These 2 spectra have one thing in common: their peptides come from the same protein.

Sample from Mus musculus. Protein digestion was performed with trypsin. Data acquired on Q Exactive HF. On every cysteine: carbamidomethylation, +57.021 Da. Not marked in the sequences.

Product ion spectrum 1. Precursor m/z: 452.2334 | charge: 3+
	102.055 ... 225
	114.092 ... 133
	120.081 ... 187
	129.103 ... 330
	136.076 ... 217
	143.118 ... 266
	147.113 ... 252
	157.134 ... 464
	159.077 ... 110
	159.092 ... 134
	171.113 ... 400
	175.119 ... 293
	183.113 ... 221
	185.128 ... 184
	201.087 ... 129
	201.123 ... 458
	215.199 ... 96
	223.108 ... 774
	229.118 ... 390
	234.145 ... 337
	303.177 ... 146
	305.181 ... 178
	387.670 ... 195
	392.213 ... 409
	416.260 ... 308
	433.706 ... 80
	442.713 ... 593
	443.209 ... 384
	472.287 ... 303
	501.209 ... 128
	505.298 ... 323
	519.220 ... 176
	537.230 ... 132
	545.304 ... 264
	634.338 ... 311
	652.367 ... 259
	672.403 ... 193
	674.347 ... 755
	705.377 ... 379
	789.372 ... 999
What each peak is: 147.113 (y1); 234.145 (y2); 305.181 (y3); 392.213 (y4); 505.298 (y5); 634.338 (y6); 705.377 (y7); 159.077 (b2); 537.230 (b6); 129.103 (y1-H2O); 519.220 (b6-H2O); 102.055 (Imm-E); 136.076 (Imm-Y)
Sequences that fit:
1) TGSYGALAEISASK - confident

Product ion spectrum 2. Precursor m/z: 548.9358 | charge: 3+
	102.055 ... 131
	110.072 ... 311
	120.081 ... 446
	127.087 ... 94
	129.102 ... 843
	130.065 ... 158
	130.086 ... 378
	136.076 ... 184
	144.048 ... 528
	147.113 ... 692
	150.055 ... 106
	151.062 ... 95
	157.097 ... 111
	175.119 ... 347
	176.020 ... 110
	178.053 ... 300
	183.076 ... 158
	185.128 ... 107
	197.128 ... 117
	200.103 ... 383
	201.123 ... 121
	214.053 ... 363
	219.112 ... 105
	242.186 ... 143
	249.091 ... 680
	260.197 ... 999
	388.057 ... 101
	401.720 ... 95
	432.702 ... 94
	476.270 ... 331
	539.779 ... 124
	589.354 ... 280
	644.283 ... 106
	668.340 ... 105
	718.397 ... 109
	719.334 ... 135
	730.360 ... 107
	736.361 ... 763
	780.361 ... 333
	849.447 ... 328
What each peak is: 147.113 (y1); 260.197 (y2); 476.270 (y4); 589.354 (y5); 718.397 (y6); 200.103 (b2); 780.361 (b7); 129.102 (y1-H2O); 130.086 (y1-NH3); 242.186 (y2-H2O); 183.076 (b2-NH3); 102.055 (Imm-E); 110.072 (Imm-H)
Sequences that fit:
1) AQLHDTNM(ox)ELTDLK - confident

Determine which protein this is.
Protein phosphatase 1 regulatory subunit 12A (Ppp1r12a, Q9DBR7).

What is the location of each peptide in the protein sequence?
TGSYGALAEISASK (443-456), AQLHDTNMELTDLK (947-960).

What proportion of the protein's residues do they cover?
28 of 1029 amino acid residues (3%).